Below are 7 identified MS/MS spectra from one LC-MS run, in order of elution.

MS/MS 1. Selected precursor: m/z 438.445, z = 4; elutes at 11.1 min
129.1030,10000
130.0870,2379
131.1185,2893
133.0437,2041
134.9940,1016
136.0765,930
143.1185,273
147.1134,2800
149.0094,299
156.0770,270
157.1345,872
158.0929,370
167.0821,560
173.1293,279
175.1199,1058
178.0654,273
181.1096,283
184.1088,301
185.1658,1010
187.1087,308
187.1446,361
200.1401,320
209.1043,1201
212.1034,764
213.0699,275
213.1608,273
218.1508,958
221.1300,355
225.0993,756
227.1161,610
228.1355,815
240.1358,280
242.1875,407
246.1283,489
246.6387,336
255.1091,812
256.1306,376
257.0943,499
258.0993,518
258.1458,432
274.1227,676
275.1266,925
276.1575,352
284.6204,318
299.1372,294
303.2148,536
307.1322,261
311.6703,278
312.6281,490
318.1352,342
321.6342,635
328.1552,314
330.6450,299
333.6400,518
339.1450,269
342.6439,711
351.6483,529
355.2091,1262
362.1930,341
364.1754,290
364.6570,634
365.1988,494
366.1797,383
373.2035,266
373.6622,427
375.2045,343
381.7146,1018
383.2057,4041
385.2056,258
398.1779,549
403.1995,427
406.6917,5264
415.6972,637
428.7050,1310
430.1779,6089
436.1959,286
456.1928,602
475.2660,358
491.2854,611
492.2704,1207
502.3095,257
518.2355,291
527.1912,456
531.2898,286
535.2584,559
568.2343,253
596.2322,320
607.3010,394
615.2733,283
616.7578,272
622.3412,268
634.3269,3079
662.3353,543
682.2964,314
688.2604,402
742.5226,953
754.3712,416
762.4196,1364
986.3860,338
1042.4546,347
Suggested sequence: IC(cam)PNSHC(cam)QFDHHAK - 0.90
Elemental formula: C73H107N25O22S2
Precursor neutral mass: 1749.751 Da
Order not shown by the fragments: I1-C2, P3-H6, C7-Q8
Labelled peaks:
129.1030 y1-H2O
130.0870 y1-NH3
133.0437 immonium C(cam)
147.1134 y1
200.1401 y2-H2O
218.1508 y2
246.1283 a2
246.6387 y4++
274.1227 b2
355.2091 y3
492.2704 y4
607.3010 y5
754.3712 y6
1042.4546 y8

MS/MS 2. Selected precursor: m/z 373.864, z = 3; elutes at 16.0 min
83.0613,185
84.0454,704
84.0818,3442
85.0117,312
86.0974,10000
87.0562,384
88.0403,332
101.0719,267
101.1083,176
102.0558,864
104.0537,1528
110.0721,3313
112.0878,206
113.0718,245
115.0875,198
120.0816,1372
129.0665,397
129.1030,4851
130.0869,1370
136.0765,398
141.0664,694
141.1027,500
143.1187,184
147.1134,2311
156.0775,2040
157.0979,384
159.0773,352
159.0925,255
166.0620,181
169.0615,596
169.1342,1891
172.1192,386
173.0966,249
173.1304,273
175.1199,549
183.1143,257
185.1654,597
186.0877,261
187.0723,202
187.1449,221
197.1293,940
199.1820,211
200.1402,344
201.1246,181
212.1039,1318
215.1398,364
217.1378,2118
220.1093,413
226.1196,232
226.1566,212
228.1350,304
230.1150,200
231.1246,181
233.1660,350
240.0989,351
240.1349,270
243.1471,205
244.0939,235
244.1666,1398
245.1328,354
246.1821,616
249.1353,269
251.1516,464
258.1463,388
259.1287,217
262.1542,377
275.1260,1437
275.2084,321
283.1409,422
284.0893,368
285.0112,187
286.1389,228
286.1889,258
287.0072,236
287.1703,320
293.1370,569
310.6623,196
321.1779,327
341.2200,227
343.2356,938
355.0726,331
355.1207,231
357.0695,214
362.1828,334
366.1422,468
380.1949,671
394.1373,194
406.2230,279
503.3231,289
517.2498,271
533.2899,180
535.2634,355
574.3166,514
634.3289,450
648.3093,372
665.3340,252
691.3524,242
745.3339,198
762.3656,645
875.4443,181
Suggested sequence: IMLNDEEKK - 0.99
Elemental formula: C47H82N12O17S
Precursor neutral mass: 1118.570 Da
Order not shown by the fragments: I1-M2, N4-D5
Labelled peaks:
84.0454 immonium E-H2O
84.0818 immonium K-NH3
86.0974 immonium L/I
87.0562 immonium N
88.0403 immonium D
101.1083 immonium K
102.0558 immonium E
104.0537 immonium M
129.1030 y1-H2O
130.0869 y1-NH3
147.1134 y1
217.1378 a2
245.1328 b2
258.1463 y4-H2O++
275.2084 y2
533.2899 y4
745.3339 y6-NH3
762.3656 y6
875.4443 y7

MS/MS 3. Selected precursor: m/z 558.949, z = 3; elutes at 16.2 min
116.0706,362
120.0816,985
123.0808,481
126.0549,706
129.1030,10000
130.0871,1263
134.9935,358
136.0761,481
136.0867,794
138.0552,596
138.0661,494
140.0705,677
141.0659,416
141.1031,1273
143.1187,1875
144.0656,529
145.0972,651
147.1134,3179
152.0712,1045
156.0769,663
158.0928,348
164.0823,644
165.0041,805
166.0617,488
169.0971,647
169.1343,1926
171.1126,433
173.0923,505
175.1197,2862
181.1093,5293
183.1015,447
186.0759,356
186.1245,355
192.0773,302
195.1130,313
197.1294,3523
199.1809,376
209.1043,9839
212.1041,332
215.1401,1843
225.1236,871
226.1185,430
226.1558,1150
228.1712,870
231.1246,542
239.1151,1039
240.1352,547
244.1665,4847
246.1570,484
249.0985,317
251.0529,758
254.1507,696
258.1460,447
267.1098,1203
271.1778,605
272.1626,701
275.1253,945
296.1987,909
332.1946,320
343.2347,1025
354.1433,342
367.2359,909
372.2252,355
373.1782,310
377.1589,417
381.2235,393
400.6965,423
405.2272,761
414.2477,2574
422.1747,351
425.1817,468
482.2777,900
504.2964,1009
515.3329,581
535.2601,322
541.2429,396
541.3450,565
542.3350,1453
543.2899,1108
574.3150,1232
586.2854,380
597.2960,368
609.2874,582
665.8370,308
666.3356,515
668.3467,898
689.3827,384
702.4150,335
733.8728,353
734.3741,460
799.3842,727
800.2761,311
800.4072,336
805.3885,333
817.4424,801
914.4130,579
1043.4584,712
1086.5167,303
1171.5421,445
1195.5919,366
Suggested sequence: HAPVVKEDMADTHPK - 0.99
Elemental formula: C72H115N21O23S
Precursor neutral mass: 1673.825 Da
Order not shown by the fragments: H1-A2, P3-V4
Labelled peaks:
129.1030 y1-H2O
130.0871 y1-NH3
147.1134 y1
181.1093 a2
209.1043 b2
226.1558 y2-H2O
244.1665 y2
296.1987 PVV internal
354.1433 DTH internal
367.2359 APVV internal
381.2235 y3
405.2272 b4
425.1817 ADTH internal
482.2777 y4
504.2964 b5
586.2854 y10++
597.2960 y5
668.3467 y6
733.8728 y13++
734.3741 y13++ M+1
799.3842 y7
914.4130 y8
1043.4584 y9
1171.5421 y10

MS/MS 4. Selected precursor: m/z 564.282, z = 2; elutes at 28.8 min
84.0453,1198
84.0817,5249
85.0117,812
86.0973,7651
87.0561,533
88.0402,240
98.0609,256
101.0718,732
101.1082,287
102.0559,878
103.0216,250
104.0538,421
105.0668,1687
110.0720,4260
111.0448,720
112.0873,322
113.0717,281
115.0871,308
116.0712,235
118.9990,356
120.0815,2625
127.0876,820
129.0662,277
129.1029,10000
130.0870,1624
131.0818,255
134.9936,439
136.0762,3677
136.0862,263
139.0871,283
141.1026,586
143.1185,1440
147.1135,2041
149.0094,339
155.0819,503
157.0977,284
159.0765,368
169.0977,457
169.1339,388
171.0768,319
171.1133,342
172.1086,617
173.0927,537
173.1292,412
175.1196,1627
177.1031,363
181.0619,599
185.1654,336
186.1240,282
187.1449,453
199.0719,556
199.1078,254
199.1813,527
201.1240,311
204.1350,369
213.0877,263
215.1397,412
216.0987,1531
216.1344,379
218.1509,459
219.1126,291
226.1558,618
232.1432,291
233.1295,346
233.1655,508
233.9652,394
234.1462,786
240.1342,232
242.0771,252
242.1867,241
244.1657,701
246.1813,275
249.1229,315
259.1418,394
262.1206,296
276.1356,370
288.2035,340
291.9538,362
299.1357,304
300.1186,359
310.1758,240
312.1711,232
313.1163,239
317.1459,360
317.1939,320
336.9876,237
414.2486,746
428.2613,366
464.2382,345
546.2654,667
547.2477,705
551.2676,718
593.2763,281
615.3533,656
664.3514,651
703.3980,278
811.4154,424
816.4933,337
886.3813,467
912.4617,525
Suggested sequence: SQTFLSTESK - 0.90
Elemental formula: C48H78N12O19
Precursor neutral mass: 1126.549 Da
Order not shown by the fragments: S1-Q2, T7-E8
Labelled peaks:
84.0453 immonium E-H2O
84.0817 immonium K-NH3
86.0973 immonium L/I
101.0718 immonium Q
101.1082 immonium K
102.0559 immonium E
120.0815 immonium F
129.1029 y1-H2O
130.0870 y1-NH3
147.1135 y1
199.0719 b2-NH3
216.0987 b2
216.1344 y2-H2O
234.1462 y2
276.1356 y5++
299.1357 b3-H2O
300.1186 b3-NH3
317.1459 b3
464.2382 y4
551.2676 y5
664.3514 y6
811.4154 y7
912.4617 y8

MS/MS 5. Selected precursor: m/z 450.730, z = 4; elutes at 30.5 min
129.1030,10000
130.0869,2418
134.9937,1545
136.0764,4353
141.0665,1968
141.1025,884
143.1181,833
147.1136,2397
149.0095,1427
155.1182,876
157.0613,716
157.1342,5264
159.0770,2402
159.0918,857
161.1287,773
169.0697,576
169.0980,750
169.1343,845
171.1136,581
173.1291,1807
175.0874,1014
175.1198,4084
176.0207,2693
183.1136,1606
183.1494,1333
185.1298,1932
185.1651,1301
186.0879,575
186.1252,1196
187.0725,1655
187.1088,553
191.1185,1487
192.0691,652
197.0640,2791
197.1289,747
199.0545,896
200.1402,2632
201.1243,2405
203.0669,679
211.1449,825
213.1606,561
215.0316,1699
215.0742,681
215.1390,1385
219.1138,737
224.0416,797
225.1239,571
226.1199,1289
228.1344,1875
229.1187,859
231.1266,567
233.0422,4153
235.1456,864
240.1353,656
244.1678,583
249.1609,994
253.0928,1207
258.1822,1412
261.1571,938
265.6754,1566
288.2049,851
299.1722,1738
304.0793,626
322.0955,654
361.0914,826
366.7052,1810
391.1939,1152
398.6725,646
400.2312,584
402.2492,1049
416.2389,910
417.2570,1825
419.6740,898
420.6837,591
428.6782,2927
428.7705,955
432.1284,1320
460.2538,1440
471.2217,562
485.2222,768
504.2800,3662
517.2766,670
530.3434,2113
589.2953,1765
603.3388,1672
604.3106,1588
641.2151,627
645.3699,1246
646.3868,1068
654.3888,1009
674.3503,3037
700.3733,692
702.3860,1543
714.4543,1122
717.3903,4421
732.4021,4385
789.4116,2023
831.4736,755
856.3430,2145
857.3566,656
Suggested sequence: SKHDEGSDLVSDLNRK - 0.90
Elemental formula: C73H122N24O29
Precursor neutral mass: 1798.891 Da
Order not shown by the fragments: S1-D8, N14-R15
Labelled peaks:
129.1030 y1-H2O
130.0869 y1-NH3
147.1136 y1
265.6754 y4++
366.7052 y6++
400.2312 y3-NH3
416.2389 y7++
417.2570 y3
419.6740 b8-H2O++
428.6782 b8++
485.2222 b9++
530.3434 y4
645.3699 y5
732.4021 y6
831.4736 y7
856.3430 b8

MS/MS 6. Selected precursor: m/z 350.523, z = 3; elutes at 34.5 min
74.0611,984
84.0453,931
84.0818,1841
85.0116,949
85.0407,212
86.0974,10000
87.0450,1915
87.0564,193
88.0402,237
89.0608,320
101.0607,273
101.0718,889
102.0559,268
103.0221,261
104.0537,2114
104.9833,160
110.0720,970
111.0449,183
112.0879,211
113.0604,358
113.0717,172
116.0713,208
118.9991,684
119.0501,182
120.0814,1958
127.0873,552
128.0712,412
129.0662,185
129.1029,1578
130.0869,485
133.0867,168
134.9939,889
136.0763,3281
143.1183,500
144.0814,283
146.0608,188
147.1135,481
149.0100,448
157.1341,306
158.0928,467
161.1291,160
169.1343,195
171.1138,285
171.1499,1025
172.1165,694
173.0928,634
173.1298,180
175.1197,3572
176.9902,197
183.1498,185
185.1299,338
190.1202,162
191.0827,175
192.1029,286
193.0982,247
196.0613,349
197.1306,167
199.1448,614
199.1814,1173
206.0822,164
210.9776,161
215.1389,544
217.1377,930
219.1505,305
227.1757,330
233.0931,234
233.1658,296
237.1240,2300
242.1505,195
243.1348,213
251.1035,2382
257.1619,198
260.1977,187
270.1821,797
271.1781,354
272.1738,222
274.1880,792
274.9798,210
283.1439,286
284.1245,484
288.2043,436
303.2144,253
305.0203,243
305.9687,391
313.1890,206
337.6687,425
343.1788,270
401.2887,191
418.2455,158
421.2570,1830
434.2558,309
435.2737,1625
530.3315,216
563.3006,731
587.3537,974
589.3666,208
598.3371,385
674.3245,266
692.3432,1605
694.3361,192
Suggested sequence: MLIEEMKR - 0.98
Elemental formula: C44H80N12O13S2
Precursor neutral mass: 1048.547 Da
Order not shown by the fragments: M1-I3
Labelled peaks:
84.0453 immonium E-H2O
84.0818 immonium K-NH3
86.0974 immonium L/I
102.0559 immonium E
104.0537 immonium M
112.0879 immonium R-NH3
158.0928 y1-NH3
175.1197 y1
217.1377 a2
303.2144 y2
337.6687 y5-H2O++
434.2558 y3
563.3006 y4
692.3432 y5

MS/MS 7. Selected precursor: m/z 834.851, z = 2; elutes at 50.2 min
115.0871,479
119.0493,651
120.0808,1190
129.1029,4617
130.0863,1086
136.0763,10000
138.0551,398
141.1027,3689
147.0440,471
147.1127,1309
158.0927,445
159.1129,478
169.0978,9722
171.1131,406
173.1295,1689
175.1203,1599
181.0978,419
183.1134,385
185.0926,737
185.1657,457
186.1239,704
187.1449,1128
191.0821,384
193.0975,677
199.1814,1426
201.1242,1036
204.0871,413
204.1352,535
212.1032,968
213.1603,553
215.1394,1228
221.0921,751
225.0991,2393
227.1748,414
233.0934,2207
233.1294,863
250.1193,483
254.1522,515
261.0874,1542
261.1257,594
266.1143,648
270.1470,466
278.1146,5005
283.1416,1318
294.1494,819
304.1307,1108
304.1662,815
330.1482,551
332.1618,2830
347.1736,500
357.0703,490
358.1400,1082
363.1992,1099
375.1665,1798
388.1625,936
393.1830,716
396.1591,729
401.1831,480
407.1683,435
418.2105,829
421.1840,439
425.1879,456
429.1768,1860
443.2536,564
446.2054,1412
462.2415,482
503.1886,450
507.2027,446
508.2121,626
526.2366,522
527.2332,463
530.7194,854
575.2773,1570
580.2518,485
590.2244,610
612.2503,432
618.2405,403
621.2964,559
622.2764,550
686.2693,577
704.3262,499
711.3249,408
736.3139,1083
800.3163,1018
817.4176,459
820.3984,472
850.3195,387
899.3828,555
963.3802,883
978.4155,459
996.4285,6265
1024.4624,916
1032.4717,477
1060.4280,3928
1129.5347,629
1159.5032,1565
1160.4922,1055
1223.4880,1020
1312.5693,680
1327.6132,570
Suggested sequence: YNPAYPYNC(cam)TMM(ox)K - 0.90 / YNPAYPYNC(cam)TM(ox)MK - 0.10
Elemental formula: C73H105N17O22S3
Precursor neutral mass: 1667.687 Da
Order not shown by the fragments: Y1-N2
Labelled peaks under the best match:
129.1029 y1-H2O
130.0863 y1-NH3
136.0763 immonium Y
147.1127 y1
250.1193 a2
261.0874 b2-NH3
278.1146 b2
283.1416 NPA internal
294.1494 y2
332.1618 PAY internal
347.1736 a3
358.1400 b3-NH3
375.1665 b3
418.2105 a4
425.1879 y3
429.1768 b4-NH3
446.2054 b4
462.2415 y4-CH4SO
526.2366 y4
530.7194 y8++
580.2518 y9-CH4SO++
612.2503 y9++
686.2693 y5
736.3139 y6-CH4SO
800.3163 y6
899.3828 y7-CH4SO
963.3802 y7
996.4285 y8-CH4SO
1060.4280 y8
1223.4880 y9

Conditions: The study covers Candidatus Kuenenia stuttgartensis and Candidatus Brocadia sapporoensis. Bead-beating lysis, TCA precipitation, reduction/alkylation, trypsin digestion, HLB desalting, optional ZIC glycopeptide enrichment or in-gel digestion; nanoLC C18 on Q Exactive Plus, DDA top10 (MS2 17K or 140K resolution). Conditions of this sample: material: enrichment culture biomass. Proteins were proteolysed with trypsin. MS2 fragmentation method: HCD.